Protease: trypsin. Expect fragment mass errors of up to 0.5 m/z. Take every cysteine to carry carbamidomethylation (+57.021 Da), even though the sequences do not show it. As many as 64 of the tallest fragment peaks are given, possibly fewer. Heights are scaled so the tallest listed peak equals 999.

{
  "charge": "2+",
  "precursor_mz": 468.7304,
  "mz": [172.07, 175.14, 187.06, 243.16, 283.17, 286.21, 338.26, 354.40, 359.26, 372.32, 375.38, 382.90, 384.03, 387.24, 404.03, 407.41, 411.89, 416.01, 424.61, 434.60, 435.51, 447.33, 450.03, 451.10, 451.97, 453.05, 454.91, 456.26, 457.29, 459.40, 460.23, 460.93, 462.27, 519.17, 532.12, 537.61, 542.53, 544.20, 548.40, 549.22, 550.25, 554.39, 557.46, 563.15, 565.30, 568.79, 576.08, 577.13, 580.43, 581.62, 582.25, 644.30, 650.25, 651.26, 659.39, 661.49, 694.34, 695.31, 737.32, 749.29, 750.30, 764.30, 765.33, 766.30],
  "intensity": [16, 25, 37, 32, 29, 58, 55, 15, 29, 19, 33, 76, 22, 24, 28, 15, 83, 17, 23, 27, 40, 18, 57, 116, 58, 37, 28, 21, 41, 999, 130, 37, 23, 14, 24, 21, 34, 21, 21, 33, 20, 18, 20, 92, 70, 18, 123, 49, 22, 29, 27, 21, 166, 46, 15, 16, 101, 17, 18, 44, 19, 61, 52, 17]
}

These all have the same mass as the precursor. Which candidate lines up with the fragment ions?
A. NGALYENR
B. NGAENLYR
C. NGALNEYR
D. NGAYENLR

Option B, NGAENLYR.

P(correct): 0.99
Labelled peaks: y1+ 175.14 | b3+ 243.16 | y2+ 338.26 | y7++ 411.89 | y3+ 451.10 | precursor-H2O++ 459.40 | y4+ 565.30 | b6-NH3+ 582.25 | y5+ 694.34 | y5+ isotope 695.31